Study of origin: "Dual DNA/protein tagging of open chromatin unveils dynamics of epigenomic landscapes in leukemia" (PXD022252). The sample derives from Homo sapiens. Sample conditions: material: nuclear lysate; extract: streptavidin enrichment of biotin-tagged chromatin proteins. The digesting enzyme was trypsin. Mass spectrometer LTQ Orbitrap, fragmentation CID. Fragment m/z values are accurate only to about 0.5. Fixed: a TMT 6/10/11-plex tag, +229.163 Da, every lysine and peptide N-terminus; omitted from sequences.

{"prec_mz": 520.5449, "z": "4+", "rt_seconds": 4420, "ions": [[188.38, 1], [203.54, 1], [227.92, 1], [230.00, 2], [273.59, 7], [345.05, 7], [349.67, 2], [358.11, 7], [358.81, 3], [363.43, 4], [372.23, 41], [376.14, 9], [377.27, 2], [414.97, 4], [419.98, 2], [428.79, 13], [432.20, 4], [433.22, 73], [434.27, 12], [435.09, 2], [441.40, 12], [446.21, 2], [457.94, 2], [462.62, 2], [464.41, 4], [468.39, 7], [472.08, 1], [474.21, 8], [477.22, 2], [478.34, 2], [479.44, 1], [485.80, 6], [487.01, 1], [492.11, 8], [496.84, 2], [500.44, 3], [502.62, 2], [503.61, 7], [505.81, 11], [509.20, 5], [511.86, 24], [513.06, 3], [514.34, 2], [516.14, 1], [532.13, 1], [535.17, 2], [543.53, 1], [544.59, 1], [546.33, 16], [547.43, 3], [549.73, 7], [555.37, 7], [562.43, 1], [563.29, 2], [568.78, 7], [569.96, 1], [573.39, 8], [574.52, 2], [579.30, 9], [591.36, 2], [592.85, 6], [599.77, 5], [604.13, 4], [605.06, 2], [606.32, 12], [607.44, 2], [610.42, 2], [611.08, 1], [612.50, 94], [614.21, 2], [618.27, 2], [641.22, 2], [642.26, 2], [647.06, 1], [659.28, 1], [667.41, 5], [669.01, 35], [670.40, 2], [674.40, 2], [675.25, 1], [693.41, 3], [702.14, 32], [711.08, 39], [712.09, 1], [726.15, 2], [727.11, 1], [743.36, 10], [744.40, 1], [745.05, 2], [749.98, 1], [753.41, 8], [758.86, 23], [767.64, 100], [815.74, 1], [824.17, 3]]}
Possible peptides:
  DFNHINVELSLLGK, carrying a sodium ion in place of a proton (+21.982 Da) at an undetermined site: 90%
Organism: Homo sapiens
Neutral mass: 2078.150 Da
Ion assignments:
b1: 345.05
b4 2+: 372.23
y1: 376.14
y1 isotope: 377.27
b5 2+: 428.79
y2: 433.22
y2 isotope: 434.27
b2-H2O: 474.21
b2 or y11 3+: 492.11
y7 2+: 505.81
y3: 546.33
y3 isotope: 547.43
y8 2+: 555.37
y13 3+: 579.30
b3: 606.32
b3 isotope: 607.44
y9 2+: 612.50
b9 2+: 667.41
y10 2+: 669.01
b10 2+: 711.08
b4: 743.36
b4 isotope: 744.40
b11-NH3 2+ or b11-H2O 2+: 758.86
b11 2+: 767.64